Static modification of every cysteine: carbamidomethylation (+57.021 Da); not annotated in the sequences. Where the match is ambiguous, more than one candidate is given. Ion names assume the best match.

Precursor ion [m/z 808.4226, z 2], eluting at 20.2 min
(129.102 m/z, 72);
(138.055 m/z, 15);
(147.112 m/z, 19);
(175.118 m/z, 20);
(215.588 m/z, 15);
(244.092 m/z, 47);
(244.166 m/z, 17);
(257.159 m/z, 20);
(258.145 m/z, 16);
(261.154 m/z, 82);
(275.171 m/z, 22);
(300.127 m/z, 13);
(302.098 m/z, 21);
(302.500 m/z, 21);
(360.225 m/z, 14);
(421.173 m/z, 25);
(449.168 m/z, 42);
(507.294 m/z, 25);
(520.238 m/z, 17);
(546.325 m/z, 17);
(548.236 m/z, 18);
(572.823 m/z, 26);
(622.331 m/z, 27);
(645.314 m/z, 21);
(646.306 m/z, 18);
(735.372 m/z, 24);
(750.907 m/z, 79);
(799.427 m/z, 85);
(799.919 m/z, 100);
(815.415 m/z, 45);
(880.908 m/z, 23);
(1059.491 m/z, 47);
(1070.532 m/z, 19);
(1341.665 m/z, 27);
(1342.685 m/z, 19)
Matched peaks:
m/z 129.102: y1-H2O
m/z 147.112: y1
m/z 244.092: b2
m/z 257.159: y2-H2O
m/z 258.145: y2-NH3
m/z 275.171: y2
m/z 546.325: y5
m/z 572.823: y10^2
m/z 735.372: b13^2
m/z 750.907: y13^2
m/z 1070.532: b9
m/z 1341.665: b12
Candidate: DQIDKNRAEASLQK
Match confidence: 90%
Precursor error: -1.2 ppm; Cleavages seen: 6 of 13; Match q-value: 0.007; From protein: SUMO-activating enzyme subunit 1 (100123459, A0A7M7LJV1); Position in protein: 84-97; Taxon: Nasonia vitripennis; Precursor neutral mass: 1614.831 Da; Stretches of unproven order: I3-D4, K5-E9, A10-L12

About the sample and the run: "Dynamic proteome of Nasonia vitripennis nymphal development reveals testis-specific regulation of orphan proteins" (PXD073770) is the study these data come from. Origin (species): Nasonia vitripennis. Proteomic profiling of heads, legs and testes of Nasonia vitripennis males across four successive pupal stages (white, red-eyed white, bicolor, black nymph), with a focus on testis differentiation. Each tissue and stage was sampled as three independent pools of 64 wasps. The digest was prepared with trypsin. Spectrometer: Q Exactive HF.